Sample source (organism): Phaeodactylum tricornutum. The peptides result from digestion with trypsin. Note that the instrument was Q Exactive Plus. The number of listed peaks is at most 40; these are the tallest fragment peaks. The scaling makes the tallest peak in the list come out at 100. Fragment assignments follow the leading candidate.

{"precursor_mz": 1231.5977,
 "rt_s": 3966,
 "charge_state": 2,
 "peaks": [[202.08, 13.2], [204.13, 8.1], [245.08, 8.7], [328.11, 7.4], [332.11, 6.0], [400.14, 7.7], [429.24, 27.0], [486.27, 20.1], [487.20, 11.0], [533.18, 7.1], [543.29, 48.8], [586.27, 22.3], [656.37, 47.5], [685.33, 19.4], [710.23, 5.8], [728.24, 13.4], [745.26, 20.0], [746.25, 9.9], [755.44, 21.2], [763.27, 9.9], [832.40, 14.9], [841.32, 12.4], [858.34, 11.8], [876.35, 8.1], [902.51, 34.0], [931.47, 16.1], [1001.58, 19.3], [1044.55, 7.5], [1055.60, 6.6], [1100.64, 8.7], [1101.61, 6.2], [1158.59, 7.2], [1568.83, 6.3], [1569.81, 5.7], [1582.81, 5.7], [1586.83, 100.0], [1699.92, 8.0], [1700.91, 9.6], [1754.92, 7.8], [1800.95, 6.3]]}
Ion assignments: b2 at 202.08 | y2 at 204.13 | int(ED) at 245.08 | int(SED) at 332.11 | b4-H2O at 400.14 | y5 at 429.24 | y6 at 486.27 | int(PTC(cam)Q) at 487.20 | b5 at 533.18 | y7 at 543.29 | int(PTC(cam)QV) at 586.27 | y8 at 656.37 | int(PTC(cam)QVV) at 685.33 | b7-H2O at 745.26 | b7-NH3 at 746.25 | y9 at 755.44 | b7 at 763.27 | b8-H2O at 858.34 | b8 at 876.35 | y10 at 902.51 | y11 at 1001.58 | y12 at 1100.64 | y16-H2O at 1568.83 | y16-NH3 at 1569.81 | y16 at 1586.83 | y17 at 1699.92 | y17 isotope at 1700.91 | y18 at 1800.95
Best hit: NSSEDETLPTC(cam)QVVFVLGGPGAGK, very strong
Modifications: carbamidomethylation on C11
Elemental formula: C105H168N28O38S
Error: +0.5 ppm
Intensity explained: 83%
Cleavages seen: 14 of 23
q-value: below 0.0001
Observed mass: 2461.181 Da
Order taken from the database: N1-S2, S3-D5, P9-Q12, P20-A22, G23-K24